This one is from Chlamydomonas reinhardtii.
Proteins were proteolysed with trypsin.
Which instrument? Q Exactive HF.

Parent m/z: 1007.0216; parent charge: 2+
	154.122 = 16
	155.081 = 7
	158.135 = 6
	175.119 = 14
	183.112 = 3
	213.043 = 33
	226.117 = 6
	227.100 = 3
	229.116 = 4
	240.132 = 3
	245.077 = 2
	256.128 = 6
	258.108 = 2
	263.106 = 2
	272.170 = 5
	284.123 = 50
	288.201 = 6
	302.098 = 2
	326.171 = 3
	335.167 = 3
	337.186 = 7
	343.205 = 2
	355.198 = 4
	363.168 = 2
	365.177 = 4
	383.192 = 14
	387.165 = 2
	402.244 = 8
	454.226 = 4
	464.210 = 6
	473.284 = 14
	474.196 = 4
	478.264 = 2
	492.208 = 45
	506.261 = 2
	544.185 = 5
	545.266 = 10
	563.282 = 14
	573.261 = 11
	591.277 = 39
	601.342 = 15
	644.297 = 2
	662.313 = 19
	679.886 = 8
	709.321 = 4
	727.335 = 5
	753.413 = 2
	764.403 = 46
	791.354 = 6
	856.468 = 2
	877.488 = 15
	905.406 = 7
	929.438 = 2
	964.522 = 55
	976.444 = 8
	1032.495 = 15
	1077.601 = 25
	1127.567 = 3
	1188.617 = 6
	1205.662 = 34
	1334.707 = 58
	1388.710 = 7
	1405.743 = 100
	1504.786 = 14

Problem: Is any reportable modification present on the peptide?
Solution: The answer is no.

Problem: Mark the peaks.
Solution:
155.081	PG internal
175.119	y1
226.117	b2
227.100	PE internal
229.116	EV internal
258.108	EQ internal
284.123	GPE internal
288.201	y2
326.171	PEV internal
363.168	b4-17
383.192	GPEV internal
402.244	y3
473.284	y4
492.208	b5-17
591.277	b6-17
601.342	y5
662.313	b7-17
764.403	y6
791.354	b8-17
877.488	y7
964.522	y8
1032.495	b10-17
1077.601	y9
1188.617	y10-17
1205.662	y10
1334.707	y11
1388.710	y12-17
1405.743	y12
1504.786	y13

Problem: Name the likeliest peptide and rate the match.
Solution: QPGPEVAEQLSIYQANLR (almost certain, 99%)

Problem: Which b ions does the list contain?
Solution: b2.